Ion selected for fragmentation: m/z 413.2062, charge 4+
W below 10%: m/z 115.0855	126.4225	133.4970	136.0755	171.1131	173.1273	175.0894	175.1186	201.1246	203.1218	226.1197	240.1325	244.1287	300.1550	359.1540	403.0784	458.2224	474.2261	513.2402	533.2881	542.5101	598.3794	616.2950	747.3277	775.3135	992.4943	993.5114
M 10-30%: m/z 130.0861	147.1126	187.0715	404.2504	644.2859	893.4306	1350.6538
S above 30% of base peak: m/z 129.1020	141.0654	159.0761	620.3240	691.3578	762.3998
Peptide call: LGEDDKVMAASEKEK
P(correct): 99%
Modifications: none | Molecular formula: C68H116N18O27S | Theoretical neutral mass: 1648.7978 Da | Precursor mass error: -1.3 ppm | Share of listed intensity explained: 59% | Protein match: Cytochrome P450 (SMACR_05258, A0A8S8ZUG8) | Precursor neutral mass: 1648.796 Da | Stretches of unproven order: L1-G2, D4-K6, K13-E14
Fragment ions: 129.10 -> y1-18; 130.09 -> y1-17; 147.11 -> y1; 171.11 -> b2; 300.16 -> b3; 359.15 -> DDK internal; 404.25 -> y3; 458.22 -> DDKV internal; 533.29 -> y4; 620.32 -> y5; 691.36 -> y6; 762.40 -> y7; 893.43 -> y8; 992.49 -> y9; 1350.65 -> y12

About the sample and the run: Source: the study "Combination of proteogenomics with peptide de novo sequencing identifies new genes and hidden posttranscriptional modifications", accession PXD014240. This sample is of Sordaria macrospora origin. Recorded for this sample: strain: R19027 (wild type); genotype: wild type; genome: PRJNA391581; material: mycelium; time: 7 days; medium: BMM liquid medium; method: trypsin digestion, pH 8. Digestion enzyme: trypsin.